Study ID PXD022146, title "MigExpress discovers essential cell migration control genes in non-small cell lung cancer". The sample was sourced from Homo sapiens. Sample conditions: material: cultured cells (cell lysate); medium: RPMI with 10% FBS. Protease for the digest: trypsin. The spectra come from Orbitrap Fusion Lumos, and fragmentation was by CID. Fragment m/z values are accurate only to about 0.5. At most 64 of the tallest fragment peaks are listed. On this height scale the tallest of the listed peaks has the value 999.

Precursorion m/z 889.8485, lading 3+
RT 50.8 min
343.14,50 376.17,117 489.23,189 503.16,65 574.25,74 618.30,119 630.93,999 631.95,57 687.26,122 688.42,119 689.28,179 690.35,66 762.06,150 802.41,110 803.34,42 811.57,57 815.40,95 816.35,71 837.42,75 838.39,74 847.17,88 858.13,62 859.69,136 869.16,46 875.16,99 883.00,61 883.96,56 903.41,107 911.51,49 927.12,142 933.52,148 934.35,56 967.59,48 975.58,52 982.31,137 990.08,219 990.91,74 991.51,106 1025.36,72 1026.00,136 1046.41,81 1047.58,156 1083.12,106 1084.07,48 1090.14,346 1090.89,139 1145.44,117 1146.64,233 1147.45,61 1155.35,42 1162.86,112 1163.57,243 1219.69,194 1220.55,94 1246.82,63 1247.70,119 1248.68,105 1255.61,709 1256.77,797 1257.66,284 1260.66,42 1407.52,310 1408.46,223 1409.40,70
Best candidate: [TMT6plex]-LC[Carbamidomethyl]ALQC[Carbamidomethyl]AVFDK[TMT6plex]TLAELK[TMT6plex]
Confidence: firm, 99%
Mods: a TMT 6/10/11-plex tag on the N-terminus, carbamidomethylation on C2, carbamidomethylation on C6, a TMT 6/10/11-plex tag on K11 and a TMT 6/10/11-plex tag on K17 | Formula: C111[13C]12H206N25[15N]3O32S2 | Mass error: +4.8 ppm | Matched intensity: 56% | Bond coverage: 15 of 16 | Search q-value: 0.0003 | Protein match: Activating transcription factor 7-interacting protein 1 (ATF7IP, Q6VMQ6) | Position in protein: 607-623 | Precursor neutral mass: 2666.524 Da
Explained peaks:
b1 343.14
y1 376.17
y2 489.23
b2 503.16
b3 574.25
y3 618.30
y7++ 630.93
b4 687.26
y4 689.28
y4 M+1 690.35
y9++ 762.06
y5 802.41
y5 M+1 803.34
y10++ 811.57
b5 815.40
y11++ 847.17
b11++ 883.00
y6 903.41
y12++ 927.12
b12++ 933.52
b13++ 990.08
y13++ 991.51
b14++ 1026.00
b7 1046.41
y14++ 1047.58
y15++ 1083.12
b15++ 1090.14
b8 1145.44
b16++ 1146.64
y16++ 1163.57
y7 1260.66
b10 1407.52
b10 M+1 1408.46